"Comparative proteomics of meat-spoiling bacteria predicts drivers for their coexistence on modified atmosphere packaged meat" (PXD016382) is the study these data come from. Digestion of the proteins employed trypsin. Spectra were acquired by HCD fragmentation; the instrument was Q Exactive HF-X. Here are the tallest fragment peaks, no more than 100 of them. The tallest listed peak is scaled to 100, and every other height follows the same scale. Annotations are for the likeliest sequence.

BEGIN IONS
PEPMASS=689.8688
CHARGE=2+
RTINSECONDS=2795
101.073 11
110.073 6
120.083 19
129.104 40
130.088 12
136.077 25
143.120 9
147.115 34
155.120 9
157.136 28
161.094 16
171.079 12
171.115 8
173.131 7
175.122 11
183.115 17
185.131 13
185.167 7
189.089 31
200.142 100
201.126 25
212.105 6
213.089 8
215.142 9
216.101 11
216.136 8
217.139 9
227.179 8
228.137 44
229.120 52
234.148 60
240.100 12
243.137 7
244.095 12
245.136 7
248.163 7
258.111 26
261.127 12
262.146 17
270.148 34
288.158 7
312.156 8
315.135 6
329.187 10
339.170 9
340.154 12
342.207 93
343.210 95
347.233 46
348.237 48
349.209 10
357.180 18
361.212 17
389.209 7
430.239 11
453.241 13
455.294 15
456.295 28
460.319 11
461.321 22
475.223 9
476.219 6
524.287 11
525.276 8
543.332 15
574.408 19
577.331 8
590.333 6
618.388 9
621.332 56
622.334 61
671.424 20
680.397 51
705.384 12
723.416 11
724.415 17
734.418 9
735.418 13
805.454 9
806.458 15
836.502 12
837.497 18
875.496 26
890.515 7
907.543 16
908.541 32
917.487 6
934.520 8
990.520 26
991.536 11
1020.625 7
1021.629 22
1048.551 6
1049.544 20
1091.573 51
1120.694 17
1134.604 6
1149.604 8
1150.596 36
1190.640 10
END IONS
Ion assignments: 147.12 [y1] | 248.16 [y2] | 349.21 [y3] | 577.33 [y5] | 705.38 [y6] | 875.50 [y8] | 990.52 [y9] | 1091.57 [y10] | 1190.64 [y11] | 189.09 [b2] | 288.16 [b3] | 389.21 [b4] | 129.10 [y1-H2O] | 130.09 [y1-NH3] | 171.08 [b2-H2O] | 270.15 [b3-H2O] | 161.09 [a2] | 361.21 [a4] | 101.07 [imm Q]
Plausible peptides:
1) TSVTDGLQDLTTK (90%)
Mods: none | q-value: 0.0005 | Neutral mass: 1377.723 Da
Probable second peptide in the scan: QEVIALAETFKK (2+), giving 258.11 [b2] | 357.18 [b3] | 723.42 [y6] | 836.50 [y7] | 1020.63 [y9]